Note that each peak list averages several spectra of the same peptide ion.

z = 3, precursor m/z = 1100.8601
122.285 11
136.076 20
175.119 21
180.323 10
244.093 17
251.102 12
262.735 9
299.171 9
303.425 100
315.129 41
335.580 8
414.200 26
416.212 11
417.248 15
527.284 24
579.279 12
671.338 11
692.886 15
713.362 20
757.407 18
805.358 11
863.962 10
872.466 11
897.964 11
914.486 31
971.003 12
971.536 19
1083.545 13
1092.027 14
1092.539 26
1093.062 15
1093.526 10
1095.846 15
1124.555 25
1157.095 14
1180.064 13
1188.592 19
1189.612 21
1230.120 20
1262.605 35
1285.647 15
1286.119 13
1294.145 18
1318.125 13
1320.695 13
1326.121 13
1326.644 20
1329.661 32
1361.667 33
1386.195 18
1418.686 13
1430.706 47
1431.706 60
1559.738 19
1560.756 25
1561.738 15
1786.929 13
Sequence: YSSQLAQM[Oxidation]QC[Carbamidomethyl]M[Oxidation]ITNVEAQLAEIRADLER (confidence 0.90)
Elemental formula: C136H226N40O49S3; Monoisotopic mass: 3299.5584 Da; Backbone bonds with an ion: 11 of 27
Peak labels: [(175.119, "y1"), (417.248, "y3"), (692.886, "y12^2"), (757.407, "y13^2"), (863.962, "y15^2"), (914.486, "y16^2"), (1124.555, "y19^2"), (1188.592, "y20^2"), (1326.121, "y22^2"), (1361.667, "y23^2"), (251.102, "b2"), (579.279, "b5"), (1180.064, "y20-NH3^2"), (1294.145, "y22-CH4SO^2"), (1329.661, "y23-CH4SO^2"), (1560.756, "y27-NH3^2"), (414.200, "int. NVEA"), (416.212, "int. SSQL"), (136.076, "immonium Y"), (1326.644, "y22^2 isotope")]

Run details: This one is from Escherichia coli. Acquired with HCD fragmentation.